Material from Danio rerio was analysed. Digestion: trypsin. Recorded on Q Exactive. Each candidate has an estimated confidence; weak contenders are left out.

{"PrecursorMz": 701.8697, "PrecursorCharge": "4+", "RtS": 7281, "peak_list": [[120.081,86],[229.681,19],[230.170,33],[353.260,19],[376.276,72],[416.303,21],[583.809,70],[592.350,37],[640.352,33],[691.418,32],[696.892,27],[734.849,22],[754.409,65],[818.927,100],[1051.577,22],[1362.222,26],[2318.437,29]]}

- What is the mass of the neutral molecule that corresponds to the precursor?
  Multiplying (m/z − 1.00728) by 4 gives a neutral mass of 2803.450 Da.

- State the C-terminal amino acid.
  It is lysine (K).

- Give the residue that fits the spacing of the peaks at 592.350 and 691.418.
  A gap of 99.068 fits valine (V), residue mass 99.068.

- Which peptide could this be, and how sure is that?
  (tmt)-GK(tmt)EYDDLIDEFMQAVTDK(tmt) (very strong, 99%)

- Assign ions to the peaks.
  120.081 immonium F | 230.170 cleaved tag | 376.276 y1 | 583.809 b6 2+ | 592.350 y3 | 640.352 b7 2+ | 691.418 y4 | 696.892 b8 2+ | 754.409 b9 2+ | 818.927 b10 2+ | 1051.577 b5

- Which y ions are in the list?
  y1, y3 and y4.